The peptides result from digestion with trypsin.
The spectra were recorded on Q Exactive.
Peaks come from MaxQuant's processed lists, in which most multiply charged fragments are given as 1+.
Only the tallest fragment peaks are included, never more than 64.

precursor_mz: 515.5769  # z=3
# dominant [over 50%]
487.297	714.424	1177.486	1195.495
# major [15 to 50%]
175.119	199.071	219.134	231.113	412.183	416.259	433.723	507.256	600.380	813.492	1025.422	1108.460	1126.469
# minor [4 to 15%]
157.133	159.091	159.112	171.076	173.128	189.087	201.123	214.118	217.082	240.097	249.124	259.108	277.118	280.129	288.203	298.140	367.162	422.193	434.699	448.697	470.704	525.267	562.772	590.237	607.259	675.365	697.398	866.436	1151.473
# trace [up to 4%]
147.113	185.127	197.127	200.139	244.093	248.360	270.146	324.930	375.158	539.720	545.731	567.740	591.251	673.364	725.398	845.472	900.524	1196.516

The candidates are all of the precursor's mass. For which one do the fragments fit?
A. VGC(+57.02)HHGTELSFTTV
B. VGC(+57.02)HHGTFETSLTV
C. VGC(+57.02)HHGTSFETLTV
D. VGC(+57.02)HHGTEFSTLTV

B fits best. Matched b and y ions: 3 for A, 7 for B, 4 for C and 5 for D.

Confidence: very high
Annotation:
201.123 y2-H2O
219.134 y2
375.158 b7(2+)
448.697 b8(2+)
591.251 b5
607.259 b11(2+)
1025.422 b9
1108.460 b10-H2O
1126.469 b10
1195.495 b11-H2O